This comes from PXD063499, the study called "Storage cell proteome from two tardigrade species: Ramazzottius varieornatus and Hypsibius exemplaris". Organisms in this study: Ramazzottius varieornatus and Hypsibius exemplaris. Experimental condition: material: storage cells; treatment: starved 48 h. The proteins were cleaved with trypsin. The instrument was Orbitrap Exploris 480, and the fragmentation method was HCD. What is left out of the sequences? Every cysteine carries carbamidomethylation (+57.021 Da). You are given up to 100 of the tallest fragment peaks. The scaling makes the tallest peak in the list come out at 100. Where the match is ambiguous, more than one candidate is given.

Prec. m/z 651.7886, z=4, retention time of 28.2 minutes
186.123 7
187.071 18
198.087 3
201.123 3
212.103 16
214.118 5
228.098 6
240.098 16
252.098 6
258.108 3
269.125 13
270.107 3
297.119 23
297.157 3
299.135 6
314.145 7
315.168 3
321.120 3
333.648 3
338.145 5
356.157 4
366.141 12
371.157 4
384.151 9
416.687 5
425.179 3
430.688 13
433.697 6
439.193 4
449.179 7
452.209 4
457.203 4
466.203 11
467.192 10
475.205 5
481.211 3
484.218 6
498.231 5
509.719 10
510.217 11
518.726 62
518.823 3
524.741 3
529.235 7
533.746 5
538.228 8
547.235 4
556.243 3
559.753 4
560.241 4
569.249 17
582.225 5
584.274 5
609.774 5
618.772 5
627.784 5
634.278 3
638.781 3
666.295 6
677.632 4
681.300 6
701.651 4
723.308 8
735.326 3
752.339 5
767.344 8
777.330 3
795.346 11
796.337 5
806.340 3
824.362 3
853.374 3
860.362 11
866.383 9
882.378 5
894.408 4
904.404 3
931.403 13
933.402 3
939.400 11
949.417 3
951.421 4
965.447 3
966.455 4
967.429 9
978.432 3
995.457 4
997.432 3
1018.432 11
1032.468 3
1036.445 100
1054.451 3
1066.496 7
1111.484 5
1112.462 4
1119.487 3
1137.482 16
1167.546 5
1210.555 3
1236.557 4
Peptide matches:
* EGAGSTAGTDHGNVNVTPGDTHSQHAS (90%)
Elemental formula: C103H158N36O44 | Theoretical neutral mass: 2603.1233 Da | Mass error: +0.8 ppm | Species: Ramazzottius varieornatus | Residues whose order the peaks leave open: E1-G2, G4-A7, G8-N15, S23-Q24, H25-S27
Fragment assignments: y(10) (1036.45); y(10)(2+) (518.73); b(4)-18 (297.12); b(2) (187.07); y(11)(2+) (569.25); b(3)-18 (240.10); y(11) (1137.48); y(9) (939.40); y(10)-18 (1018.43); y(10)-17(2+) (510.22); y(10)-18(2+) (509.72); b(5)-18 (384.15); y(7) (767.34); internal NV-28 (186.12); y(3) (314.15); y(5) (529.24); y(6) (666.30); internal NV (214.12); y(12)-18(2+) (609.77); y(8) (882.38); y(11)-18(2+) (560.24); y(12) (1236.56); y(20)(3+) (677.63); internal TPGD (371.16); internal PGD (270.11); internal VT (201.12); y(19)-18(2+) (978.43); y(4)-17 (425.18); y(11)-18 (1119.49); b(3) (258.11); b(19)-17(2+) (853.37); b(18)-18(2+) (824.36); y(6)(2+) (333.65); internal NVT (315.17); internal NVT-18 (297.16)